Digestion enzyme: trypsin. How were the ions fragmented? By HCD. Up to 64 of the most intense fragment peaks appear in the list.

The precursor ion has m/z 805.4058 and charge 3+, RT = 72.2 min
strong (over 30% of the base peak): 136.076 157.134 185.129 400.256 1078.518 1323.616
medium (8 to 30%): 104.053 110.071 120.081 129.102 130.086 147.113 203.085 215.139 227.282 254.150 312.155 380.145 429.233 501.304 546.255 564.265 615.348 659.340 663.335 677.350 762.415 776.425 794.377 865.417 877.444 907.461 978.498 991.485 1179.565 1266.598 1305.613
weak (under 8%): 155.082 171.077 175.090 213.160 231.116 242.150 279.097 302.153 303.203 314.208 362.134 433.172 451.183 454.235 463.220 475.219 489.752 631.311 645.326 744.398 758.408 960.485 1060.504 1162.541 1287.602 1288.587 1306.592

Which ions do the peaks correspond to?
147.113 y1 +K
303.203 y3 +GV
400.256 y4 +P
501.304 y5 +T
615.348 y6 +N
762.415 y7 +F
877.444 y8 +D
991.485 y9 +N
1078.518 y10 +S
1179.565 y11 +T
1266.598 y12 +S
1323.616 y13 +G
185.129 b2 +IA
463.220 b4 +YD
564.265 b5 +T
677.350 b6 +L
776.425 b7 +V
907.461 b8 +M
978.498 b9 +A
129.102 y1-H2O
130.086 y1-NH3
242.150 y5-H2O²⁺
744.398 y7-H2O
1060.504 y10-H2O
1162.541 y11-NH3
1305.613 y13-H2O
1306.592 y13-NH3
546.255 b5-H2O
659.340 b6-H2O
758.408 b7-H2O
960.485 b9-H2O
157.134 a2
155.082 internal PG
175.090 internal MA-CO
203.085 internal MA
213.160 internal LV
215.139 internal TL
231.116 internal VM
254.150 internal PGV
279.097 internal YD
302.153 internal VMA
314.208 internal TLV
362.134 internal YDT-H2O
380.145 internal YDT
429.233 internal DTLV
451.183 internal AYDT
104.053 imm M
120.081 imm F
136.076 imm Y

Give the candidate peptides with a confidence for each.
IAYDTLVMALGSTSNDFNTPGVK (prob. 0.99)

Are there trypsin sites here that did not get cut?
There are none.

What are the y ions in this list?
y1, y3, y4, y5, y6, y7, y8, y9, y10, y11, y12 and y13.